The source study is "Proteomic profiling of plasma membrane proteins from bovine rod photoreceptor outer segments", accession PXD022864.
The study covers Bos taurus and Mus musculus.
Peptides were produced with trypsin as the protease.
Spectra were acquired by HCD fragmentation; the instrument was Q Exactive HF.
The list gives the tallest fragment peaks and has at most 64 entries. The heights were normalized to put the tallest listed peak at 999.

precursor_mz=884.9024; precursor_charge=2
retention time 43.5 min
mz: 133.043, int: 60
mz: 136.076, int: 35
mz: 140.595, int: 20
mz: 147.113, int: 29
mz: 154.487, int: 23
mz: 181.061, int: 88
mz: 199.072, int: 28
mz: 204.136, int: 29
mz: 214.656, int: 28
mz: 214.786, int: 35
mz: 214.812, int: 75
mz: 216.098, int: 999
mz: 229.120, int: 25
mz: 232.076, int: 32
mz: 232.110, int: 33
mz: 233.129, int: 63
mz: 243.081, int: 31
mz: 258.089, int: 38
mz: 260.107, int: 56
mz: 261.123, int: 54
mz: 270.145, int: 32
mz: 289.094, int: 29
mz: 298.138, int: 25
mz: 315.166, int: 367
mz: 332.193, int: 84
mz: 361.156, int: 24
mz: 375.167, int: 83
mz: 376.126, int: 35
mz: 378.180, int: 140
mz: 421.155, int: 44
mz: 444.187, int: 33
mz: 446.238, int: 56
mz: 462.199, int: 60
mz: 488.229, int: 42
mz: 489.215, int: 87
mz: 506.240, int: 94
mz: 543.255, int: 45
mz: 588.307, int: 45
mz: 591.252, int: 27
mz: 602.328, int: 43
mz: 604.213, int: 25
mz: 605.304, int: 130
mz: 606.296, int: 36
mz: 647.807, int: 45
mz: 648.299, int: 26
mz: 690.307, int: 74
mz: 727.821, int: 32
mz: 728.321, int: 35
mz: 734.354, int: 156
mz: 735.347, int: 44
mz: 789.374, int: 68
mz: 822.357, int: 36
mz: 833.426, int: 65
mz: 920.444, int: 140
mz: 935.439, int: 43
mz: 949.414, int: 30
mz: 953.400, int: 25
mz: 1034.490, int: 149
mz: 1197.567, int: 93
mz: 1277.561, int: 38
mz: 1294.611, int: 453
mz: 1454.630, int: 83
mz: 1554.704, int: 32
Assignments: 133.043 [immonium C(cam)], 136.076 [immonium Y], 147.113 [y1], 199.072 [b2-17], 216.098 [b2], 229.120 [internal-VE], 232.076 [internal-C[Carbamidomethyl]A], 232.110 [internal-VC[Carbamidomethyl]-28], 233.129 [internal-PY-28], 258.089 [internal-C[Carbamidomethyl]P], 260.107 [internal-VC[Carbamidomethyl]], 261.123 [internal-PY], 289.094 [internal-QC[Carbamidomethyl]], 298.138 [b3-17], 315.166 [b3], 361.156 [y3-17], 375.167 [internal-PYN], 378.180 [y3], 421.155 [internal-C[Carbamidomethyl]PY], 462.199 [internal-PYNS], 488.229 [y4-18], 489.215 [y4-17], 506.240 [y4], 605.304 [y5], 647.807 [y11^2], 690.307 [internal-PYNSVE], 727.821 [y12^2], 728.321 [y12^2 isotope], 734.354 [y6], 833.426 [y7], 920.444 [y8], 1034.490 [y9], 1197.567 [y10], 1277.561 [y11-17], 1294.611 [y11], 1454.630 [y12]
Peptide matches:
1. SQVC[Carbamidomethyl]PYNSVEVQC[Carbamidomethyl]AK 0.99
Formula: C73H117N21O26S2; Mass error: -1.0 ppm; Share of listed intensity explained: 78%; Backbone bonds with an ion: 12 of 14; From protein: Oxygen-regulated protein 1 (Rp1, P56716); Observed mass: 1767.790 Da